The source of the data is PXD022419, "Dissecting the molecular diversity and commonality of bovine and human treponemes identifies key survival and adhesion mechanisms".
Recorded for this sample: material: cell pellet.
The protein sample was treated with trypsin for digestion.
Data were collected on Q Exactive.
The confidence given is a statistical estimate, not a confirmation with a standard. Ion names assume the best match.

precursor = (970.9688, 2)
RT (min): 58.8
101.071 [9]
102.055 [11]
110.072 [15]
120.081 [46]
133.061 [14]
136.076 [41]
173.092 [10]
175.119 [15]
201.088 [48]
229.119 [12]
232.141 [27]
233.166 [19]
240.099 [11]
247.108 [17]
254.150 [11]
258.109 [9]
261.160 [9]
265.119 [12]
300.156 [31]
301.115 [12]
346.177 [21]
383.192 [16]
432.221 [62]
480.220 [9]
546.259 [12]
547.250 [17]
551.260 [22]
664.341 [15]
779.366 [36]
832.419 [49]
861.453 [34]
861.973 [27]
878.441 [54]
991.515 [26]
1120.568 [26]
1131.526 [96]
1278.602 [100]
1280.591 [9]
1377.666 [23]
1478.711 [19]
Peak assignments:
175.119  y1
232.141  y2
432.221  y4
547.250  y5
832.419  y8
1131.526  y11
1278.602  y12
1377.666  y13
1478.711  y14
201.088  b2
300.156  b3
546.259  b5-H2O
102.055  a1
173.092  a2
240.099  int AEG-H2O
247.108  int YT-H2O
258.109  int AEG
265.119  int YT
120.081  imm. F
136.076  imm. Y
Candidates:
* EAVYTVFPSDSVVDAEGR (very strong)
Calculated mass: 1939.9163 Da
Bond coverage: 11 of 17
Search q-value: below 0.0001
Source protein: Ig-like domain-containing protein (TPHV1_120073, A0A0B7GQT3)
Residues: 231-248
Neutral mass: 1939.923 Da